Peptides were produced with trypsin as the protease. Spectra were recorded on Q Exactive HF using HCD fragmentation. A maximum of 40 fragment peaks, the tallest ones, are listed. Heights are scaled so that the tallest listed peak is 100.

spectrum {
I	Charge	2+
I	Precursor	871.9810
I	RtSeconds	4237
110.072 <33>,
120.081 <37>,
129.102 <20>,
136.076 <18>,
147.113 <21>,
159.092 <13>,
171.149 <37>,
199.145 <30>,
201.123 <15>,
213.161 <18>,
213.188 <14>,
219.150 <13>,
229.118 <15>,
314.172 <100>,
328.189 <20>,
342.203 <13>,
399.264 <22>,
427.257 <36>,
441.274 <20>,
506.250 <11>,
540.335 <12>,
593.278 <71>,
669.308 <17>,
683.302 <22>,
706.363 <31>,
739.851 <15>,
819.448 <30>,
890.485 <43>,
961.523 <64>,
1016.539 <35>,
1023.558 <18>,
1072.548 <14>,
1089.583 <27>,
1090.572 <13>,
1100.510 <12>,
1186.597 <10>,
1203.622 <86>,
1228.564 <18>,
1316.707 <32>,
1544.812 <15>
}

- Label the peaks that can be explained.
  y1	147.113
y4	506.250
y5	593.278
y6	706.363
y7	819.448
y8	890.485
y9	961.523
y10	1089.583
y11	1203.622
y12	1316.707
y14	1544.812
b2	199.145
b3	314.172
b4	427.257
y1-H2O	129.102
y10-NH3	1072.548
y11-NH3	1186.597
a2	171.149
a4	399.264
int. IS	201.123
int. DL	229.118
int. VDL	328.189
int. DLL	342.203
int. VDLL	441.274

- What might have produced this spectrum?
  1) VVDLLNQAALISTEEK (secure)

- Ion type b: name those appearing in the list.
  b2, b3 and b4.

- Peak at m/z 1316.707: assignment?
  At m/z 1316.707 the ion is y12, which denotes the last 12 residues (LNQAALISTEEK), charge 1+.